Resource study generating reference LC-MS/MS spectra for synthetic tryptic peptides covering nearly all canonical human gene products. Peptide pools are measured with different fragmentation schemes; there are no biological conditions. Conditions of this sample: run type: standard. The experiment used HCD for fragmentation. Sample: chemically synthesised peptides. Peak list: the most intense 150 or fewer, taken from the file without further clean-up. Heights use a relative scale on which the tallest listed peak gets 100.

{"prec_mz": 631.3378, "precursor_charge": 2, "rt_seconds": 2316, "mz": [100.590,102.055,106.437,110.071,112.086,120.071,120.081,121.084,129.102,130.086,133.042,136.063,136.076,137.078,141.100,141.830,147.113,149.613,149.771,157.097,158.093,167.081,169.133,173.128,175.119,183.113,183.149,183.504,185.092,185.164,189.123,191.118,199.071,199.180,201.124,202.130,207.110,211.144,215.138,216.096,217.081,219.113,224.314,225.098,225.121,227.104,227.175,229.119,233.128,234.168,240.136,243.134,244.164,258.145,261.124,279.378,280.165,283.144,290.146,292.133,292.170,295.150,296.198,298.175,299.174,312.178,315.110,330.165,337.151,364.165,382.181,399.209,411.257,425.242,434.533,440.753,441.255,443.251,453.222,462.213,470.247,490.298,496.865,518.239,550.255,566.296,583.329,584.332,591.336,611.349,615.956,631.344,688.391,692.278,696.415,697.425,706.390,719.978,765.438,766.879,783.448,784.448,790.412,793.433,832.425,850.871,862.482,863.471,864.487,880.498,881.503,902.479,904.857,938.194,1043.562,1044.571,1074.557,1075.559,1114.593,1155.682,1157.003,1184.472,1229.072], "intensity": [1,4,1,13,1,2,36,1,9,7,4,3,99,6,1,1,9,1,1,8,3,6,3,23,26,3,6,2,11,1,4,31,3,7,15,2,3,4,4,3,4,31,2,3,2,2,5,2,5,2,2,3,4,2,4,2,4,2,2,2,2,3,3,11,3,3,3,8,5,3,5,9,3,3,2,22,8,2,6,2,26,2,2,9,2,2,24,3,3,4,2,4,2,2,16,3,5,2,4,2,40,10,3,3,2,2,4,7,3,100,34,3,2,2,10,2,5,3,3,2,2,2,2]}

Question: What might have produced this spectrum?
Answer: FAYPSLLASHR (confidence 0.99)

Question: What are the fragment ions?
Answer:
* 110.071 = immonium H
* 112.086 = immonium R-NH3
* 120.081 = immonium F
* 121.084 = immonium F isotope
* 136.076 = immonium Y
* 137.078 = immonium Y isotope
* 157.097 = internal PS-CO
* 158.093 = y1-NH3
* 167.081 = internal PS-H2O
* 173.128 = internal SL-CO
* 175.119 = y1
* 183.113 = internal SL-H2O
* 185.092 = internal PS
* 191.118 = a2
* 199.180 = internal LL-CO
* 201.124 = internal SL
* 219.113 = b2
* 225.098 = internal SH
* 227.175 = internal LL
* 233.128 = internal YP-CO
* 261.124 = internal YP
* 280.165 = internal PSL-H2O
* 292.170 = y5++
* 295.150 = y2-NH3
* 298.175 = internal PSL
* 312.178 = y2
* 364.165 = b3-H2O
* 382.181 = b3
* 399.209 = y3
* 411.257 = internal PSLL
* 440.753 = y8++
* 441.255 = y8++ isotope
* 453.222 = y4-NH3
* 470.247 = y4
* 583.329 = y5
* 584.332 = y5 isotope
* 696.415 = y6
* 765.438 = y7-H2O
* 783.448 = y7
* 784.448 = y7 isotope
* 862.482 = y8-H2O
* 863.471 = b8
* 880.498 = y8
* 881.503 = y8 isotope
* 1043.562 = y9
* 1044.571 = y9 isotope
* 1114.593 = y10

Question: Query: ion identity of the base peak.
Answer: The ion at m/z 880.498 is y8, corresponding to the last 8 residues (PSLLASHR), charge 1+.

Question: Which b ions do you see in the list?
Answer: b2, b3 and b8.

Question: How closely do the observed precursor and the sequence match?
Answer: Theoretical m/z = 631.3380, thus error = -0.4 ppm.

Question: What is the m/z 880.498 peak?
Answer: The identity of the m/z 880.498 peak is y8: the last 8 residues (PSLLASHR), charge 1+.